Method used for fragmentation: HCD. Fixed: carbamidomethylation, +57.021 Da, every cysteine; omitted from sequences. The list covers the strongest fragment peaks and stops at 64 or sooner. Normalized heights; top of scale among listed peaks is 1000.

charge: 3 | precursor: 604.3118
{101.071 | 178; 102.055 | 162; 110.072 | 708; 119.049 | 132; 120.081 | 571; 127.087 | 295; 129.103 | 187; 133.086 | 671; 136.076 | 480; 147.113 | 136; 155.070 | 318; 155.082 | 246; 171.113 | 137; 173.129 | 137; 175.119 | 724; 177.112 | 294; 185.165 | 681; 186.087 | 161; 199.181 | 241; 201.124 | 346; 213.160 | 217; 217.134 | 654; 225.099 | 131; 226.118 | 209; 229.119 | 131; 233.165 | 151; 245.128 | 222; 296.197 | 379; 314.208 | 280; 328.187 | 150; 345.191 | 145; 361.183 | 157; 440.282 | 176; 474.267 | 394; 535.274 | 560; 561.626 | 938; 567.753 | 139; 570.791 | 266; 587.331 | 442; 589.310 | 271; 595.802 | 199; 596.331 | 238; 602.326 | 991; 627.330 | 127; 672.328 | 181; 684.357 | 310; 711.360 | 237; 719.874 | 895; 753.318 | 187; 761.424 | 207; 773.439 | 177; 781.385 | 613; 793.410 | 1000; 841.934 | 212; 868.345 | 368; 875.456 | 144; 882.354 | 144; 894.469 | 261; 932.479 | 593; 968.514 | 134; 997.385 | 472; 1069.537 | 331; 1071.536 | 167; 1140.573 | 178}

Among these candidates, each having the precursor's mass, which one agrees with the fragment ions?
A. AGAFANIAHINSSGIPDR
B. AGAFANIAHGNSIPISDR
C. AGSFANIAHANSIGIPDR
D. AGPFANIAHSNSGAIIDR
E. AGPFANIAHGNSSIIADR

Option E: AGPFANIAHGNSSIIADR. Series b and y, matched ions: 2 for A, 2 for B, 2 for C, 12 for D and 15 for E.

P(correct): 99%
Explained peaks: a2 = 101.071; imm H = 110.072; imm F = 120.081; y1 = 175.119; b3 = 226.118; int SII-H2O = 296.197; int SII = 314.208; y3 = 361.183; y4 = 474.267; y10 2+ = 535.274; y16 3+ = 561.626; y11 2+ = 570.791; y12 2+ = 627.330; y13 2+ = 684.357; y14-NH3 2+ = 711.360; y14 2+ = 719.874; y15 2+ = 793.410; y16 2+ = 841.934; y8 = 875.456; y9 = 932.479; y10 = 1069.537; y11 = 1140.573